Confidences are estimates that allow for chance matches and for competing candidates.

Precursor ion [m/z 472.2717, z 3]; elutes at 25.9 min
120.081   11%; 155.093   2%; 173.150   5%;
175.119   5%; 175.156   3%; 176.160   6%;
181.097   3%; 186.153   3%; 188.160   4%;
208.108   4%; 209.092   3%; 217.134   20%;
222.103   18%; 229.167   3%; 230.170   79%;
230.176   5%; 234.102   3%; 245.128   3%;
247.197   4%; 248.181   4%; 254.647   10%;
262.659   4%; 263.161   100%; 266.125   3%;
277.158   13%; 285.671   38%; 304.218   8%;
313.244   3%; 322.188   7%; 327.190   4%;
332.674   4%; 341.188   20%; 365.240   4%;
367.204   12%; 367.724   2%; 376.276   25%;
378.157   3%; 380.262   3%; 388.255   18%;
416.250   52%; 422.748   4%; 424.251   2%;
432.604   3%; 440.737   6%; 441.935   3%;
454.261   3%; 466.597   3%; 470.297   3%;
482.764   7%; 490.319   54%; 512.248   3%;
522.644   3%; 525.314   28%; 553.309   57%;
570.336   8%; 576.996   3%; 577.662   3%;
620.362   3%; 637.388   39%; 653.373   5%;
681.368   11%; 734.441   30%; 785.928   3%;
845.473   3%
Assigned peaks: 376.276 is y1, 490.319 is y2, 637.388 is y3, 734.441 is y4, 367.724 is y4 2+, 416.250 is b1, 553.309 is b2, 277.158 is b2 2+, 681.368 is b3, 341.188 is b3 2+, 620.362 is y3-NH3, 845.473 is y5-NH3, 332.674 is b3-NH3 2+, 388.255 is a1, 525.314 is a2, 653.373 is a3, 466.597 is prec-NH3 3+, 217.134 is internal-PF-CO, 245.128 is internal-PF, 266.125 is internal-HQ, 120.081 is imm. F, 230.170 is whole tag
Putative peptide: [TMT6plex]-WHQPFNK[TMT6plex] (0.99)
Elemental formula: C62[13C]8H101N15[15N]2O14 | Mass error: +0.7 ppm | Explained intensity: 60% | Bonds covered: 6 of 6 | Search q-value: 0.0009 | Protein: Serpin family B member 9 (Serpinb9, A0A8I6A0T8) | Protein positions: 193-199 | Measured neutral mass: 1413.793 Da

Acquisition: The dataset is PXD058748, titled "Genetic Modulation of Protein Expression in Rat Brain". This one is from Rattus norvegicus. Sample conditions: material: whole brain. Peptides were generated by digestion with trypsin. Fragment spectra were generated by HCD and measured on Orbitrap Fusion.